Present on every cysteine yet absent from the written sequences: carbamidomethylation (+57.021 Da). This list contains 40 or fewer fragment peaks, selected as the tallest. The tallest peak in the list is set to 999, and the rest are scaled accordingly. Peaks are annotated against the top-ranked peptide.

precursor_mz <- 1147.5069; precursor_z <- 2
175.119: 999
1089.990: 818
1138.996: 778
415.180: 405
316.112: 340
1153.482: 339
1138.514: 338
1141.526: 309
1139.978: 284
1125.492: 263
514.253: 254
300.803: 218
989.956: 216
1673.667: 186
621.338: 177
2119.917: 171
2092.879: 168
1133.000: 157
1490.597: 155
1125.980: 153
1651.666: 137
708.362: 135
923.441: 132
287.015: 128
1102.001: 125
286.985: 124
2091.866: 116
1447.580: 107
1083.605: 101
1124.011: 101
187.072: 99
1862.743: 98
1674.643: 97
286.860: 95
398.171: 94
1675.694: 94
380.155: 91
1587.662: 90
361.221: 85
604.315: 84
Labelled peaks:
  175.12 y1 +R
  361.22 y3 +SV
  621.34 y5 +PY
  708.36 y6 +S
  923.44 y8 +SQ
  1141.53 y10 +SM
  989.96 y18++
  1089.99 y20++ +AE
  187.07 b2 +DA
  316.11 b3 +E
  415.18 b4 +V
  514.25 b5 +V
  1153.48 b11
  1673.67 b16
  2119.92 b20
  604.32 y5-NH3
  1490.60 y14-NH3
  1138.51 precursor-H2O++
  1139.00 precursor-NH3++
Best hit: DAEVVLCGGTESMSQSPYSVR with a sodium ion in place of a proton (+21.982 Da) (unlocalised) (high)
From protein: 3-ketoacyl-CoA thiolase, mitochondrial (Acaa2, P13437) | Residues: 110-130 | Species: Rattus norvegicus | Observed mass: 2292.999 Da

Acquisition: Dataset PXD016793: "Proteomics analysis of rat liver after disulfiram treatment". Material from Rattus norvegicus was analysed. Sample details: strain: Sprague-Dawley; material: liver; treatment: none (standard diet alone); dose: 0 mg/kg body weight; medium: standard diet; time: 12 weeks. Enzyme: trypsin. The instrument was Q Exactive, and the fragmentation method was HCD.